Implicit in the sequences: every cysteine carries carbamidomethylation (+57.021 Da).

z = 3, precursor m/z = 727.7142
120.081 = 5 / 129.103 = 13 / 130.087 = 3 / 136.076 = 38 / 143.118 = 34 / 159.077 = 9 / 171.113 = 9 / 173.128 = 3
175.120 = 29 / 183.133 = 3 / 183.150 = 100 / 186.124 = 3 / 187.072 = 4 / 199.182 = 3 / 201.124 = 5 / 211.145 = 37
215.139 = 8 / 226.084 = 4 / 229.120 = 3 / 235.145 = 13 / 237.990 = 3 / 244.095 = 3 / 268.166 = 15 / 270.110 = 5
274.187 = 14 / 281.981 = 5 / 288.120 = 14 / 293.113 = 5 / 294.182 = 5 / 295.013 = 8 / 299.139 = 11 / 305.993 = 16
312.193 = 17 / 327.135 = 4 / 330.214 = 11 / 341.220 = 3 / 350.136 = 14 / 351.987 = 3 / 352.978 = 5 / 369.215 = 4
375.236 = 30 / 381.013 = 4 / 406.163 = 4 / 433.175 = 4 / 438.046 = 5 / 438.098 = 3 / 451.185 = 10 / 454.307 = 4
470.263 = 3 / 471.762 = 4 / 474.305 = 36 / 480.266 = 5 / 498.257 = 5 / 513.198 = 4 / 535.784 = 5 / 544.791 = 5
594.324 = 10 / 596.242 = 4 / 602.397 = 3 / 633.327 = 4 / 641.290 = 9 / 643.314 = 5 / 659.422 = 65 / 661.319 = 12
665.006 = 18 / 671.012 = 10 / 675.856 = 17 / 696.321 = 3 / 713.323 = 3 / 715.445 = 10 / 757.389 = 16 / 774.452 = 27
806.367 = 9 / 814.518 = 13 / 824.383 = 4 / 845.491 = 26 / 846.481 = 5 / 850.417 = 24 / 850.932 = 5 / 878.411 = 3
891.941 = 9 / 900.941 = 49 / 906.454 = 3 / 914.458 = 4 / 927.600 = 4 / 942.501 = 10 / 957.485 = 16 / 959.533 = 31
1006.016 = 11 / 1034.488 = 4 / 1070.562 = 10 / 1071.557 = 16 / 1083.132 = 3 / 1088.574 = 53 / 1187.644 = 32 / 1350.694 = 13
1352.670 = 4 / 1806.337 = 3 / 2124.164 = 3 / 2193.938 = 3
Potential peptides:
  GLPLTGEYYVENADGKVTVR | 99%
Calculated mass: 2180.1113 Da; Mass error: +4.3 ppm; Bonds covered: 17 of 19; Protein match: BCL-6 corepressor (BCOR, Q6W2J9); Observed mass: 2180.121 Da
Matched peaks: y1 (175.120); y2 (274.187); y3 (375.236); y4 (474.305); y5 (602.397); y6 (659.422); y6^2+ (330.214); y7 (774.452); y8 (845.491); y9 (959.533); y9^2+ (480.266); y10 (1088.574); y10^2+ (544.791); y11 (1187.644); y11^2+ (594.324); y12 (1350.694); y12^2+ (675.856); y13^2+ (757.389); y15^2+ (850.417); y16^2+ (900.941); y17^2+ (957.485); y18^2+ (1006.016); y18^3+ (671.012); b2 (171.113); b3 (268.166); y9-17 (942.501); y9-17^2+ (471.762); y10-18 (1070.562); y10-17 (1071.557); y10-18^2+ (535.784); y16-18^2+ (891.941); a2 (143.118); internal TG (159.077); internal VT-28 (173.128); internal LP-28 (183.150); internal GK (186.124); internal GE (187.072); internal VT (201.124); internal LP (211.145); internal LT (215.139); internal EN-18 (226.084); internal VE (229.120); internal EN (244.095); internal TGE-18 (270.110); internal TGE (288.120); internal EY (293.113); internal PLT-18 (294.182); internal YY-28 (299.139); internal PLT (312.193); internal YY (327.135); internal GEY (350.136); internal PLTG (369.215); internal TGEY (451.185); internal PLTGE (498.257); internal GEYY (513.198); internal PLTGEY (661.319); imm Y (136.076)

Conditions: Organism of origin: Homo sapiens. Peptides were produced with trypsin as the protease. The spectra were recorded with HCD fragmentation.